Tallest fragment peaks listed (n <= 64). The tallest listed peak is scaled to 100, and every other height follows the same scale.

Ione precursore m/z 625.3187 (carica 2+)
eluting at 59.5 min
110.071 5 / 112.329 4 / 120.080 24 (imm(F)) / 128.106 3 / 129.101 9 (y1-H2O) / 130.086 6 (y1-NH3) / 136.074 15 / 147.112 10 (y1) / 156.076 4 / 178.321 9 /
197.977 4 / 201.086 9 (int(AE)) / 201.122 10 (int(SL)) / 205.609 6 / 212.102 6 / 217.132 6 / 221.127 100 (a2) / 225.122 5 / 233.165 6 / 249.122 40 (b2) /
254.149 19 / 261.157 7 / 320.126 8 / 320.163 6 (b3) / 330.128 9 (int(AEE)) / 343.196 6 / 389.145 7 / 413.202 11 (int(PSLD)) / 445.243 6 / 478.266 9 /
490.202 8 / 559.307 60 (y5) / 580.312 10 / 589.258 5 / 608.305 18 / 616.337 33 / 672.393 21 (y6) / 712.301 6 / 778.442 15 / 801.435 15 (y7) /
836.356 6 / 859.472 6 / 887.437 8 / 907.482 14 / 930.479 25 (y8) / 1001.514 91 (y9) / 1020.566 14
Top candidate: TFAEEIPSLDK
Posterior probability: 0.99
Mods: none
Calculated monoisotopic mass: 1248.6238 Da
Cleavages seen: 6 of 10
Order taken from the database: T1-F2, P7-D10
Probably co-isolated: QTLETIQAAFK/2 at m/z 625.34, with b3 343.196, y7 778.442, y8 907.482, y9 1020.566

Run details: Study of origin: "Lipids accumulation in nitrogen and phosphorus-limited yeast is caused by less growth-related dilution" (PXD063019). Species listed for the study: Yarrowia lipolytica and Rhodotorula toruloides. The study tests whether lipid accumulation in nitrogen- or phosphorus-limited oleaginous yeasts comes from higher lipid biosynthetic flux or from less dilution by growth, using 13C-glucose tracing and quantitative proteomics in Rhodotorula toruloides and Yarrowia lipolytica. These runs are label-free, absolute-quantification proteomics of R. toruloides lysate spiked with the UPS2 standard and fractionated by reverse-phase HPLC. The sample: strain: IFO0880; material: cells; method: label-free data-dependent acquisition, Orbitrap Fusion Lumos. Protein digestion was performed with trypsin. Tandem mass spectra were obtained by HCD.